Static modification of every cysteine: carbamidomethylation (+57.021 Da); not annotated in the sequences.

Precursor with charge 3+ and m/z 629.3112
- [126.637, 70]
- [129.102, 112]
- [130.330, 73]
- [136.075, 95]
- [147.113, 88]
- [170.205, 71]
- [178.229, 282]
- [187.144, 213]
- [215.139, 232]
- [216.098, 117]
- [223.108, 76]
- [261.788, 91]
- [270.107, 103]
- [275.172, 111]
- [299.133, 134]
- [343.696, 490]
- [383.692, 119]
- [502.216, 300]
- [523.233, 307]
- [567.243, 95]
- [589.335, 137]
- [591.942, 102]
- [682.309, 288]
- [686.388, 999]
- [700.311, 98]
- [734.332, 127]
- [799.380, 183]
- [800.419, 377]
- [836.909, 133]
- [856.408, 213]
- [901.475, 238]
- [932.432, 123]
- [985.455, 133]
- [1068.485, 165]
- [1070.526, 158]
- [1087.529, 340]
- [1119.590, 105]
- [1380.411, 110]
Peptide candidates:
- LTDGDPTVGETNPSNIQK 0.99
Elemental formula: C78H128N22O32 | Error: +2.8 ppm | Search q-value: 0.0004
Peak labels:
* 686.388 = y6
* 343.696 = y6++
* 800.419 = y7
* 1087.529 = y10
* 502.216 = b5
* 682.309 = b7-H2O
* 901.475 = y8
* 215.139 = b2
* 856.408 = b9
* 187.144 = a2
* 799.380 = b8
* 1068.485 = b11-H2O
* 1070.526 = y10-NH3
* 589.335 = y5
* 299.133 = internal NPS
* 985.455 = b10
* 216.098 = internal TN
* 129.102 = y1-H2O
* 275.172 = y2
* 270.107 = internal GDP
* 700.311 = b7
* 147.113 = y1

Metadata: The protease used was trypsin. Instrument = Orbitrap Fusion Lumos; fragmentation = HCD.